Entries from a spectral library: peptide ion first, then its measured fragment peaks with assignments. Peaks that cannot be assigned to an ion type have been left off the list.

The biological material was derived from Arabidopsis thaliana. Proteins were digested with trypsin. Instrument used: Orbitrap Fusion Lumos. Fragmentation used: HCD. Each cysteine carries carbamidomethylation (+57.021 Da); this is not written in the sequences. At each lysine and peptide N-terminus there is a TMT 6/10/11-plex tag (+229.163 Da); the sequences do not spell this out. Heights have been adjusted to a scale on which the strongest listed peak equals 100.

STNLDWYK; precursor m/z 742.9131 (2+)
m/z:136.076 i:5 annotation:imm. Y
m/z:230.171 i:51 annotation:cleaved tag
m/z:317.203 i:17 annotation:b1
m/z:376.277 i:38 annotation:y1
m/z:418.250 i:9 annotation:b2
m/z:514.283 i:4 annotation:b3-18
m/z:532.294 i:21 annotation:b3
m/z:539.340 i:20 annotation:y2
m/z:617.382 i:12 annotation:a4
m/z:645.378 i:20 annotation:b4
m/z:725.419 i:100 annotation:y3
m/z:733.906 i:8 annotation:prec-18^2
m/z:734.403 i:13 annotation:prec-17^2
m/z:760.405 i:100 annotation:b5
m/z:840.446 i:28 annotation:y4
m/z:946.483 i:13 annotation:b6
m/z:953.528 i:5 annotation:y5
m/z:1109.548 i:6 annotation:b7
m/z:1168.621 i:5 annotation:y7
Match confidence: 99%

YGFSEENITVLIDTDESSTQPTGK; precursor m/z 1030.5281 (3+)
m/z:199.071 i:3 annotation:internal SE-18
m/z:201.123 i:2 annotation:internal TV
m/z:217.082 i:6 annotation:internal SE
m/z:230.170 i:13 annotation:cleaved tag
m/z:244.093 i:2 annotation:internal EN
m/z:245.077 i:4 annotation:internal DE
m/z:314.098 i:4 annotation:internal DTD-18
m/z:314.207 i:3 annotation:internal ITV
m/z:332.109 i:3 annotation:internal DTD
m/z:346.125 i:2 annotation:internal SEE
m/z:376.276 i:7 annotation:y1
m/z:393.233 i:2 annotation:b1
m/z:433.297 i:15 annotation:y2
m/z:461.152 i:3 annotation:internal DTDE
m/z:534.345 i:9 annotation:y3
m/z:597.324 i:7 annotation:b3
m/z:613.388 i:3 annotation:y4-18
m/z:631.398 i:100 annotation:y4
m/z:684.357 i:7 annotation:b4
m/z:741.445 i:3 annotation:y5-18
m/z:742.432 i:9 annotation:y5-17
m/z:759.457 i:7 annotation:y5
m/z:785.403 i:2 annotation:a5
m/z:813.399 i:15 annotation:b5
m/z:860.505 i:10 annotation:y6
m/z:942.442 i:19 annotation:b6
m/z:947.537 i:9 annotation:y7
m/z:1028.490 i:3 annotation:a7
m/z:1034.569 i:8 annotation:y8
m/z:1056.484 i:35 annotation:b7
m/z:1141.574 i:4 annotation:a8
m/z:1163.611 i:4 annotation:y9
m/z:1169.567 i:16 annotation:b8
m/z:1252.606 i:18 annotation:b9-18
m/z:1270.616 i:15 annotation:b9
m/z:1278.639 i:3 annotation:y10
m/z:1279.642 i:3 annotation:y10 13C
m/z:1351.672 i:7 annotation:b10-18
m/z:1369.685 i:10 annotation:b10
m/z:1370.686 i:12 annotation:b10 13C
m/z:1379.685 i:3 annotation:y11
m/z:1482.769 i:8 annotation:b11
m/z:1483.772 i:9 annotation:b11 13C
m/z:1494.715 i:3 annotation:y12
m/z:1495.713 i:4 annotation:y12 13C
Match confidence: 99%

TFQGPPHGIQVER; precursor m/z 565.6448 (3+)
m/z:110.071 i:4 annotation:imm. H
m/z:120.081 i:2 annotation:imm. F
m/z:175.119 i:14 annotation:y1
m/z:230.170 i:10 annotation:cleaved tag
m/z:299.172 i:2 annotation:internal GIQ
m/z:331.218 i:5 annotation:b1
m/z:403.230 i:4 annotation:y3
m/z:419.731 i:6 annotation:y7^2
m/z:450.292 i:2 annotation:a2
m/z:468.258 i:3 annotation:y8^2
m/z:478.287 i:13 annotation:b2
m/z:497.770 i:8 annotation:b7^2
m/z:516.784 i:8 annotation:y9^2
m/z:526.281 i:11 annotation:b8^2
m/z:531.290 i:7 annotation:y4
m/z:545.293 i:3 annotation:y10^2
m/z:559.642 i:2 annotation:prec-18^3
m/z:578.351 i:3 annotation:a3
m/z:582.823 i:5 annotation:b9^2
m/z:606.346 i:15 annotation:b3
m/z:635.372 i:4 annotation:a4
m/z:644.373 i:8 annotation:y5
m/z:646.344 i:3 annotation:b4-17
m/z:646.852 i:7 annotation:b10^2
m/z:663.367 i:100 annotation:b4
m/z:696.391 i:3 annotation:b11^2
m/z:701.396 i:60 annotation:y6
m/z:760.418 i:3 annotation:b5
m/z:821.426 i:2 annotation:y7-17
m/z:838.453 i:29 annotation:y7
m/z:918.483 i:3 annotation:y8-17
m/z:935.506 i:49 annotation:y8
m/z:1032.559 i:4 annotation:y9
m/z:1089.579 i:4 annotation:y10
Match confidence: 99%